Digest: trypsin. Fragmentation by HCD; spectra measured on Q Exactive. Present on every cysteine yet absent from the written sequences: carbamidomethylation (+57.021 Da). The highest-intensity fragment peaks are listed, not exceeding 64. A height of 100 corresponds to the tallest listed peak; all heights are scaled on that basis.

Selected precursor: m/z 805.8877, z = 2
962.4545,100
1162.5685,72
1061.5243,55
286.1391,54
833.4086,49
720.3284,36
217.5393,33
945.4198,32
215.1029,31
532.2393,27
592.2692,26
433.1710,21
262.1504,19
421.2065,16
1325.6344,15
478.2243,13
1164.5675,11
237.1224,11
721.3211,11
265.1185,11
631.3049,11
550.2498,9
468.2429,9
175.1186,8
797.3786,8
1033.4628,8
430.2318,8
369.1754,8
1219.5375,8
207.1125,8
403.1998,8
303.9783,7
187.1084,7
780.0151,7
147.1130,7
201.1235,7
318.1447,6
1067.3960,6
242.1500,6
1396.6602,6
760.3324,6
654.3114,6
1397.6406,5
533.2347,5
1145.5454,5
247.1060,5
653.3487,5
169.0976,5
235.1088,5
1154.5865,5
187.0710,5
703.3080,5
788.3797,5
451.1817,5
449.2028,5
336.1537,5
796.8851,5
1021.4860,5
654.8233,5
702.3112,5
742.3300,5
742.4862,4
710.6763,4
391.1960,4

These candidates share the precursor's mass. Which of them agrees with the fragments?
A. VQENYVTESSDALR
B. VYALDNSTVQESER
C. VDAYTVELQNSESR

VDAYTVELQNSESR, candidate C. The counts of b and y ions that match are 1 for A, 2 for B and 16 for C.

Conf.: 0.99
Annotated peaks:
175.1186,y(1)
262.1504,y(2)
391.1960,y(3)
478.2243,y(4)
592.2692,y(5)
720.3284,y(6)
833.4086,y(7)
962.4545,y(8)
1061.5243,y(9)
1162.5685,y(10)
1325.6344,y(11)
1396.6602,y(12)
215.1029,b(2)
286.1391,b(3)
449.2028,b(4)
550.2498,b(5)
702.3112,y(6)-H2O
703.3080,y(6)-NH3
945.4198,y(8)-NH3
1145.5454,y(10)-NH3
654.3114,y(11)-H2O²⁺
532.2393,b(5)-H2O
631.3049,b(6)-H2O
187.1084,a(2)
421.2065,a(4)
796.8851,precursor-H2O²⁺
797.3786,precursor-NH3²⁺
187.0710,int. DA
201.1235,int. TV
207.1125,int. AY-CO
235.1088,int. AY
237.1224,int. YT-CO
242.1500,int. LQ
247.1060,int. YT-H2O
265.1185,int. YT
318.1447,int. AYT-H2O
336.1537,int. AYT
451.1817,int. DAYT